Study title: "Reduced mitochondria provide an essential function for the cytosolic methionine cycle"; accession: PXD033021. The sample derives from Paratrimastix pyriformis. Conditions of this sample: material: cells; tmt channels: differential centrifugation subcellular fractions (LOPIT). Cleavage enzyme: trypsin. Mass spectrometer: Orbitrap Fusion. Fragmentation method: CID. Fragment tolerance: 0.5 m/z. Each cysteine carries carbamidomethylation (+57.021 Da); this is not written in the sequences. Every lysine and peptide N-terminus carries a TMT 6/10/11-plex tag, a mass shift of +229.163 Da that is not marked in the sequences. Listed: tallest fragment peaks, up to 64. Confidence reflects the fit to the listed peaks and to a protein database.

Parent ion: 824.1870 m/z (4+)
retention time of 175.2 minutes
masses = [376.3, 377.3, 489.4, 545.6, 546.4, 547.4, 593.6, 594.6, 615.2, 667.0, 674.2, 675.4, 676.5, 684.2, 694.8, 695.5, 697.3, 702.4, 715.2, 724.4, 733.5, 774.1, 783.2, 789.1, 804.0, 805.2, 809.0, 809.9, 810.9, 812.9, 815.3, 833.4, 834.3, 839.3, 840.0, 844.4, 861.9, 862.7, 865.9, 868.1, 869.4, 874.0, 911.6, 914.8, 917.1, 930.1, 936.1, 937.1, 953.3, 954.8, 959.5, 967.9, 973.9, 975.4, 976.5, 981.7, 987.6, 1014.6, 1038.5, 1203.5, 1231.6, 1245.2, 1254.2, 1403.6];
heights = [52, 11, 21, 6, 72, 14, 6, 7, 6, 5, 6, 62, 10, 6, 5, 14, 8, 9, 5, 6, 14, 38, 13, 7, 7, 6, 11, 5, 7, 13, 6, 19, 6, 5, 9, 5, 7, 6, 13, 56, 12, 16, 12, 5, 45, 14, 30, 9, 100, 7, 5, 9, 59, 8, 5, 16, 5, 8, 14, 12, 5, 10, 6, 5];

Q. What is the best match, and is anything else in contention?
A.
- SGAAVSMPGMMDTVLNLGLNDTTIEGLK	near certain

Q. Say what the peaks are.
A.
ion	m/z
y1	376.3
y2	489.4
y3	546.4
y4	675.4
y10(2+)	667.0
y11(2+)	695.5
y13(2+)	809.0
y14(2+)	865.9
b5	615.2
b6	702.4
b7	833.4
b9	987.6
b13(2+)	733.5
b14(2+)	783.2
b17(2+)	953.3
b18(2+)	981.7
b19(2+)	1038.5
b22(2+)	1203.5
b7-H2O	815.3
b11-H2O	1231.6
b14-H2O(2+)	774.1
y1 M+1	377.3
y3 M+1	547.4
y4 M+1	676.5
b7 M+1	834.3

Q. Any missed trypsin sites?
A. No.

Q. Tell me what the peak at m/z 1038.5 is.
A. The ion b19(2+) accounts for m/z 1038.5: the first 19 residues (SGAAVSMPGMMDTVLNLGL), charge 2+.